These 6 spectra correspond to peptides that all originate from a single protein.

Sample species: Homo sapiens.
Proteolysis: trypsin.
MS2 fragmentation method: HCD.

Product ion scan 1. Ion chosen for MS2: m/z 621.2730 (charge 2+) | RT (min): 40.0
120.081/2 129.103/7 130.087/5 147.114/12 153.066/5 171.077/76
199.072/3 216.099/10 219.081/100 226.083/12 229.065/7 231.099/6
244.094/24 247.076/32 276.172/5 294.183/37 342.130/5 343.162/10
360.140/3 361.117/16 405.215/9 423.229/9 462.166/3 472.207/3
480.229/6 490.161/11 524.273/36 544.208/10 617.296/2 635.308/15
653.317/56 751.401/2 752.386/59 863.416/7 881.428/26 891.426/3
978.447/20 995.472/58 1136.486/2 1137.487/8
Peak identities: 120.081 -> imm F, 129.103 -> y1-H2O, 130.087 -> y1-NH3, 147.114 -> y1, 216.099 -> int NE-CO, 219.081 -> a2, 226.083 -> int NE-H2O, 229.065 -> b2-H2O, 231.099 -> int ET, 244.094 -> int NE, 247.076 -> b2, 276.172 -> y2-H2O, 294.183 -> y2, 342.130 -> int ETQ[Deamidated]-H2O, 343.162 -> int NEV, 360.140 -> int ETQ[Deamidated], 361.117 -> b3, 405.215 -> y3-H2O, 423.229 -> y3, 462.166 -> a4, 472.207 -> int NEVE, 490.161 -> b4, 524.273 -> y4, 635.308 -> y5-H2O, 653.317 -> y5, 752.386 -> y6, 863.416 -> y7-H2O, 881.428 -> y7, 978.447 -> y8-NH3, 995.472 -> y8
ID: DMNEVETQ[Deamidated]FK - secure

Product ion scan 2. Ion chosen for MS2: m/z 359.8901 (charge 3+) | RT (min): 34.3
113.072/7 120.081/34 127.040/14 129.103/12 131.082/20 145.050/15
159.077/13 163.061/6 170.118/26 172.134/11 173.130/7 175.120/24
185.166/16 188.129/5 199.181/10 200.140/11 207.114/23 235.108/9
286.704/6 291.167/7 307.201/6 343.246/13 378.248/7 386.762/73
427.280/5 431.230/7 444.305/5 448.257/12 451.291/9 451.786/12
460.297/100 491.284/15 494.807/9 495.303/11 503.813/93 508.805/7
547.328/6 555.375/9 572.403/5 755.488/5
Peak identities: 120.081 -> imm F, 131.082 -> a2, 159.077 -> b2, 175.120 -> y1, 207.114 -> int SF-CO, 235.108 -> int SF, 286.704 -> y4 2+, 307.201 -> y7 3+, 343.246 -> y5 2+, 378.248 -> y6-NH3 2+, 386.762 -> y6 2+, 427.280 -> y3-NH3, 444.305 -> y3, 451.291 -> y7-H2O 2+, 451.786 -> y7-NH3 2+, 460.297 -> y7 2+, 494.807 -> y8-H2O 2+, 495.303 -> y8-NH3 2+, 503.813 -> y8 2+, 555.375 -> y4-NH3, 572.403 -> y4, 755.488 -> y6-NH3
ID: ASFSIKIRR - secure

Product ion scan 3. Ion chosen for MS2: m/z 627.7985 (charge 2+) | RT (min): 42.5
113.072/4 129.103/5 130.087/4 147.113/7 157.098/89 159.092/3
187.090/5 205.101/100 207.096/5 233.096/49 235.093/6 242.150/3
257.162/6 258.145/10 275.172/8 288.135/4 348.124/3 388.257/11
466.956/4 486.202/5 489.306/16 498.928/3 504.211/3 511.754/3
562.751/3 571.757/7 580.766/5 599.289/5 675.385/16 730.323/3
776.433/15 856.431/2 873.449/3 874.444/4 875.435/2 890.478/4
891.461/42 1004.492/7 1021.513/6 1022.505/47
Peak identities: 129.103 -> y1-H2O, 130.087 -> y1-NH3, 147.113 -> y1, 159.092 -> imm W, 205.101 -> a2, 233.096 -> b2, 242.150 -> int LQ, 257.162 -> y2-H2O, 258.145 -> y2-NH3, 275.172 -> y2, 288.135 -> int TW, 348.124 -> int MN[Deamidated]T, 388.257 -> y3, 489.306 -> y4, 504.211 -> int N[Deamidated]TWT, 511.754 -> y8 2+, 675.385 -> y5, 776.433 -> y6, 873.449 -> y7-H2O, 891.461 -> y7, 1004.492 -> y8-H2O, 1022.505 -> y8
ID: TMMN[Deamidated]TWTLQK - secure

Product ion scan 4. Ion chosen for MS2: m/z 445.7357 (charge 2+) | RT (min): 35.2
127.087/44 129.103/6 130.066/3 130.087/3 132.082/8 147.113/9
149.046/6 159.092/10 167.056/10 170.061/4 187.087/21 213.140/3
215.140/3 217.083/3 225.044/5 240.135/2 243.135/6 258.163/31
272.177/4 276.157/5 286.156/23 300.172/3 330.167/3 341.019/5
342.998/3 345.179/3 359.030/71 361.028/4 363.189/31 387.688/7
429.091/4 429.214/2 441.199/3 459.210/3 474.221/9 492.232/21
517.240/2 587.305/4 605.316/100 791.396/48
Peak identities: 129.103 -> y1-H2O, 130.087 -> y1-NH3, 147.113 -> y1, 159.092 -> imm W, 215.140 -> int LQ[Deamidated]-CO, 217.083 -> int Q[Deamidated]S, 243.135 -> int LQ[Deamidated], 258.163 -> a2, 272.177 -> int WL-CO, 276.157 -> y2, 286.156 -> b2, 300.172 -> int WL, 330.167 -> int LQ[Deamidated]S, 345.179 -> y3-H2O, 363.189 -> y3, 387.688 -> y6-NH3 2+, 429.214 -> int WLQ[Deamidated], 459.210 -> int LQ[Deamidated]SE, 474.221 -> y4-H2O, 492.232 -> y4, 587.305 -> y5-H2O, 605.316 -> y5, 791.396 -> y6
ID: VWLQ[Deamidated]SEK - secure

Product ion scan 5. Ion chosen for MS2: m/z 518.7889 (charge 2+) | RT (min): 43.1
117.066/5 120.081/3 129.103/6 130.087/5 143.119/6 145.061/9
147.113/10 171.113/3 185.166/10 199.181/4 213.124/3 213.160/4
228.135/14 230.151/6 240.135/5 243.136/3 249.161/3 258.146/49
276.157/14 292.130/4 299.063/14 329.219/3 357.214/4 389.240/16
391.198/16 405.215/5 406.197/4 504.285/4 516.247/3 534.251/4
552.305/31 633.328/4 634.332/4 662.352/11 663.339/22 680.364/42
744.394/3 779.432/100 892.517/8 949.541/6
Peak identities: 117.066 -> a2, 129.103 -> y1-H2O, 130.087 -> y1-NH3, 143.119 -> int GI-CO, 145.061 -> b2, 147.113 -> y1, 171.113 -> int GI, 185.166 -> int IV-CO, 213.160 -> int IV, 228.135 -> int VQ, 230.151 -> a3, 240.135 -> b3-H2O, 243.136 -> int LQ[Deamidated], 258.146 -> b3, 276.157 -> y2, 292.130 -> int QY, 329.219 -> a4, 357.214 -> b4, 389.240 -> y3, 391.198 -> int VQY, 405.215 -> int QYL, 406.197 -> int YLQ[Deamidated], 504.285 -> int IVQY, 552.305 -> y4, 663.339 -> y5-NH3, 680.364 -> y5, 744.394 -> b7-NH3, 779.432 -> y6, 892.517 -> y7, 949.541 -> y8
ID: SGIVQYLQ[Deamidated]K - secure

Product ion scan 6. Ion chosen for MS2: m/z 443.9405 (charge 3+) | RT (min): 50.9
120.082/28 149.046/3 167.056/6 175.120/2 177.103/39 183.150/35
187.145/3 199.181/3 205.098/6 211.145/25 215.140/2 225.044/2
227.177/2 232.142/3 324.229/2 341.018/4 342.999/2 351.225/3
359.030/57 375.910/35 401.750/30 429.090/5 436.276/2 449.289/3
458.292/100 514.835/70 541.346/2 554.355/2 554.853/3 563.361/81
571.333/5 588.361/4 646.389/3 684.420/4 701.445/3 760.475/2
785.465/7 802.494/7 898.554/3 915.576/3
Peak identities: 120.082 -> imm F, 175.120 -> y1, 177.103 -> a2, 183.150 -> int PL-CO, 187.145 -> int IT-CO, 199.181 -> int LI-CO, 205.098 -> b2, 211.145 -> int PL, 215.140 -> int IT, 227.177 -> int LI, 232.142 -> y2, 324.229 -> int PLI, 351.225 -> y6 2+, 375.910 -> y10 3+, 401.750 -> y7 2+, 449.289 -> y8-H2O 2+, 458.292 -> y8 2+, 514.835 -> y9 2+, 554.355 -> y10-H2O 2+, 554.853 -> y10-NH3 2+, 563.361 -> y10 2+, 571.333 -> y5-NH3, 588.361 -> y5, 684.420 -> y6-NH3, 701.445 -> y6, 785.465 -> y7-NH3, 802.494 -> y7, 898.554 -> y8-NH3, 915.576 -> y8
ID: GFPLITITVRGR - secure

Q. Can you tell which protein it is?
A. Endoplasmic reticulum aminopeptidase 1 (ERAP1, Q9NZ08).

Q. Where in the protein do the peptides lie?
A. ASFSIKIRR (201-209), SGIVQYLQK (459-467), TMMNTWTLQK (519-528), GFPLITITVRGR (529-540), DMNEVETQFK (691-700), VWLQSEK (931-937).

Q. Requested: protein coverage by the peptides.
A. 57 of 941 residues covered (6%).